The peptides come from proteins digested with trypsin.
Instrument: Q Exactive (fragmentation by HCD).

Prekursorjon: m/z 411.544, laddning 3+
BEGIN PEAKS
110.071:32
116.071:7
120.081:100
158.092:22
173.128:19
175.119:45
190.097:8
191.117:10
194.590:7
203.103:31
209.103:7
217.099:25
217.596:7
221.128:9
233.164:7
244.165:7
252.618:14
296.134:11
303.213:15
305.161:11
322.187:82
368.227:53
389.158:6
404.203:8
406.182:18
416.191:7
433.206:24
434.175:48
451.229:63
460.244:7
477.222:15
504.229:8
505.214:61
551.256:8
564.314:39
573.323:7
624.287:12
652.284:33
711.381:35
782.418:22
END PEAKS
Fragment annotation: 175.119 y1 +R, 322.187 y2 +F, 451.229 y3 +E, 564.314 y4 +I, 711.381 y5 +F, 782.418 y6 +A, 460.244 y7(2+) +H, 305.161 y2-NH3, 296.134 b3-H2O, 434.175 b4-NH3, 217.099 b4-H2O(2+), 504.229 b5-H2O, 505.214 b5-NH3, 252.618 b5-H2O(2+), 652.284 b6-NH3, 158.092 a2, 209.103 int HA, 110.071 imm(H), 120.081 imm(F)
Top candidate: QGQHAFIEFR
Confidence in the match: 0.99
Also possible: none
Modifications: none; Monoisotopic mass: 1231.6098 Da; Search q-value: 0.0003